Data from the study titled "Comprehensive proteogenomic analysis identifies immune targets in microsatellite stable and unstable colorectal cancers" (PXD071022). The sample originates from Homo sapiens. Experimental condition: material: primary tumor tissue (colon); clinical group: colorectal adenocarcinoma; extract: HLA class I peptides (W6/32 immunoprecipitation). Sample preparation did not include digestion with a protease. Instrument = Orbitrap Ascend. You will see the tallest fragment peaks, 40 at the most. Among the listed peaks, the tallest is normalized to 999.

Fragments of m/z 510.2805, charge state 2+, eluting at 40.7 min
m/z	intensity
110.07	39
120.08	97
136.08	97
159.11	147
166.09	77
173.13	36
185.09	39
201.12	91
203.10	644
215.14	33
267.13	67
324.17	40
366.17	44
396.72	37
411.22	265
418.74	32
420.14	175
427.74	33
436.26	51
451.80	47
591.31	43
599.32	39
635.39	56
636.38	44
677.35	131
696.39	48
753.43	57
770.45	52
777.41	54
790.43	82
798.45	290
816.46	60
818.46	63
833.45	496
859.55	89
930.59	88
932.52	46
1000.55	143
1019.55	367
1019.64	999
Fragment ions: [(833.45, "y7"), (1019.55, "precursor"), (159.11, "a2"), (120.08, "immonium F"), (166.09, "y1"), (267.13, "y2"), (753.43, "b7"), (696.39, "y6"), (932.52, "y8"), (324.17, "b3"), (110.07, "immonium H"), (427.74, "b8++"), (418.74, "b8-H2O++")]
Leading candidate: SVHKITSTF
Estimated probability: 0.99
Close rivals: none
Modified residues: none | Monoisotopic mass: 1018.5447 Da | Precursor mass error: +1.7 ppm | Share of listed intensity explained: 29% | Bonds covered: 5 of 8 | Protein: Laminin subunit gamma-2 (LAMC2, Q13753) | Protein positions: 203-211 | Protein's organism: Homo sapiens | Order taken from the database: K4-S7